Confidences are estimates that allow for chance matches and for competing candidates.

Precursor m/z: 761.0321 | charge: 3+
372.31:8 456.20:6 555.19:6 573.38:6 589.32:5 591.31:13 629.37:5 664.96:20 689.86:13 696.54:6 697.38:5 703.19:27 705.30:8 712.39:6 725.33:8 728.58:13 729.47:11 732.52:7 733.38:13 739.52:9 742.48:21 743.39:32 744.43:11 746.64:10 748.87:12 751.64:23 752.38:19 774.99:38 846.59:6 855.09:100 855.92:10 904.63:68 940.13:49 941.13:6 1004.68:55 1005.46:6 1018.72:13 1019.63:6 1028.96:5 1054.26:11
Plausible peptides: {"SSVEAVC[Carbamidomethyl]GYGSQEALPM[Oxidation]RPAR": 0.99}
Modifications: carbamidomethylation on C7 and oxidation on M17
Monoisotopic mass: 2280.0627 Da
Mass error: +5.2 ppm
Matched intensity: 70%
Bonds covered: 10 of 20
Measured neutral mass: 2280.074 Da
Peptide ends: one end was not made by the enzyme
Matched peaks:
743.39 y6
372.31 y6^2+
664.96 y12^2+
746.64 y13^2+ +Y
774.99 y14^2+ +G
855.09 y15^2+ +C[Carbamidomethyl]
904.63 y16^2+ +V
940.13 y17^2+ +A
1004.68 y18^2+ +E
703.19 y19^3+ +V
573.38 b6
733.38 b7 +C[Carbamidomethyl]
1018.72 b19^2+
629.37 y5-NH3
725.33 y6-H2O
456.20 b5-H2O
555.19 b6-H2O
1054.26 y19^2+ or b20^2+
744.43 y6 isotope

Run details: MS2 spectra: CID, acquired on Orbitrap Fusion ETD. Fragment m/z values are accurate only to about 0.5. These are synthetic peptides, not a digest.